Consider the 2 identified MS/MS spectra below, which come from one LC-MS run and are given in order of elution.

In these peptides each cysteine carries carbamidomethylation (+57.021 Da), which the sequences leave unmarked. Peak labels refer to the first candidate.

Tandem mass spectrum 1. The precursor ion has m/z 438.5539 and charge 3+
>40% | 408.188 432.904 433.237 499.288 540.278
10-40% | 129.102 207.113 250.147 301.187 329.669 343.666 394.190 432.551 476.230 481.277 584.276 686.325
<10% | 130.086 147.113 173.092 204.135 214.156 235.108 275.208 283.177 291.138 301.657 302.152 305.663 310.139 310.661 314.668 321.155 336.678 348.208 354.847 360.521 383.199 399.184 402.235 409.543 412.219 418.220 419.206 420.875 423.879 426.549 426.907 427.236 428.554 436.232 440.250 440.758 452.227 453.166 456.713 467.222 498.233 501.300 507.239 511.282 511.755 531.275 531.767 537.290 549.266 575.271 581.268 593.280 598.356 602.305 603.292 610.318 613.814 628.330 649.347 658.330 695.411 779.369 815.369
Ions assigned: 408.188 (b7++) | 499.288 (y5+) | 540.278 (y10++) | 432.551 (parent-H2O+++) | 343.666 (b6++) | 301.187 (y3+) | 207.113 (a2+) | 476.230 (y9++) | 250.147 (y5++) | 129.102 (y1-H2O+) | 584.276 (b11++) | 481.277 (y5-H2O+) | 686.325 (b6+) | 235.108 (b2+) | 507.239 (b9++) | 815.369 (b7+) | 628.330 (y6+) | 409.543 (y11+++) | 147.113 (y1+) | 360.521 (y10+++) | 610.318 (y6-H2O+) | 383.199 (y7++) | 531.275 (y10-H2O++) | 613.814 (y11++) | 399.184 (b7-H2O++) | 531.767 (y10-NH3++) | 402.235 (y4+) | 498.233 (b9-H2O++) | 549.266 (b5+) | 130.086 (y1-NH3+) | 204.135 (y2+) | 283.177 (y3-H2O+) | 305.663 (y6-H2O++) | 575.271 (b11-H2O++) | 452.227 (int(KGEH)) | 456.713 (b8++) | 467.222 (y9-H2O++) | 314.668 (y6++) | 658.330 (a6+)
Assignment: SFKGEHEPTPGK
Conf.: 0.99
Calculated mass: 1312.6412 Da
Matched intensity: 68%
Backbone bonds with an ion: 10 of 11
Stretches of unproven order: G4-E5
Probably mixed in: QIGHPSPPPEKK, charge 3, m/z 438.91; its peaks: 275.208 (y2+) | 436.232 (b4+) | 501.300 (y4+) | 598.356 (y5+) | 695.411 (y6+)

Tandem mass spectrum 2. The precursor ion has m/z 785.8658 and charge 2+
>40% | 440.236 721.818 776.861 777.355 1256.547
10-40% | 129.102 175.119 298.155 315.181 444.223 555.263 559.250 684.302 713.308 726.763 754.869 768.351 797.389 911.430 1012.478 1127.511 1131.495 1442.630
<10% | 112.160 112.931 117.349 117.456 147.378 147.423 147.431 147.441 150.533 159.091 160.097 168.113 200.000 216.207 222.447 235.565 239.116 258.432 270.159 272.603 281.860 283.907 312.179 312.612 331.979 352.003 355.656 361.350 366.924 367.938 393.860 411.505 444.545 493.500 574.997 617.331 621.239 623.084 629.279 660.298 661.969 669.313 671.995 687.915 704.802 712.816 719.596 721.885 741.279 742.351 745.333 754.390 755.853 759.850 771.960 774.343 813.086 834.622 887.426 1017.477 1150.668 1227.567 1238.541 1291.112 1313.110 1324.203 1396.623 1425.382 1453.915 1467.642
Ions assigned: 777.355 (parent-NH3++) | 721.818 (y11++) | 776.861 (parent-H2O++) | 1256.547 (y10+) | 440.236 (y3+) | 1012.478 (y8+) | 1127.511 (y9+) | 684.302 (y5+) | 1131.495 (b9+) | 559.250 (b4+) | 175.119 (y1+) | 1442.630 (y11+) | 298.155 (b2-NH3+) | 911.430 (y7+) | 555.263 (y4+) | 315.181 (b2+) | 713.308 (y11-NH3++) | 444.223 (b3+) | 797.389 (y6+) | 159.091 (immonium W) | 774.343 (b6+) | 1396.623 (b11+) | 887.426 (b7+) | 660.298 (b5+) | 312.179 (y2+) | 1238.541 (y10-H2O+) | 712.816 (y11-H2O++)
Assignment: KWEDTNIEDQHR
Conf.: 0.99
Calculated mass: 1569.7172 Da
Matched intensity: 65%
Backbone bonds with an ion: 11 of 11
Stretches of unproven order: none

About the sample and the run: Fragmented by HCD. Sample: chemically synthesised peptides.